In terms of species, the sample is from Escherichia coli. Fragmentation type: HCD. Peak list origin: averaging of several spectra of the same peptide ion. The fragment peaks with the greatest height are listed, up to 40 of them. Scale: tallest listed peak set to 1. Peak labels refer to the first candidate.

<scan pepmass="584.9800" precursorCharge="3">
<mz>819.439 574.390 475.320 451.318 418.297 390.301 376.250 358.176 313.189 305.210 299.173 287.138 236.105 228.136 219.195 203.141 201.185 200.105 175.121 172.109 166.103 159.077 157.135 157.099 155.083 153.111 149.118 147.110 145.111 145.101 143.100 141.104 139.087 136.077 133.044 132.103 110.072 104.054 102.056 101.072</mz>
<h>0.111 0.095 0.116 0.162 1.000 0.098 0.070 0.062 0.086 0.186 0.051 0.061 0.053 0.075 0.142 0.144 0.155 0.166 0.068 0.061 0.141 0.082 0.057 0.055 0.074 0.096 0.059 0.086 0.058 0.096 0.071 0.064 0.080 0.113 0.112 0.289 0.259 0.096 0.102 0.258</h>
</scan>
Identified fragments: 132.103: y1, 203.141: y2, 418.297: b1, 819.439: b5, 313.189: y3-18, 390.301: a1, 574.390: a3, 287.138: internal SAQ, 299.173: internal QAV, 358.176: internal SAQA, 101.072: immonium Q, 133.044: immonium C(cam), 305.210: intact tag
Assignment: [+304.2054]-LPSC[+57.0215]GFSAQAVQAL [90%]
PTMs: an iTRAQ 8-plex tag on the N-terminus and carbamidomethylation on C4
Molecular formula: C70[13C]7H125N20[15N]O23S
Monoisotopic mass: 1751.9183 Da
Explained intensity: 49%
Protein match: Glutaredoxin 4 (grxD, P0AC69)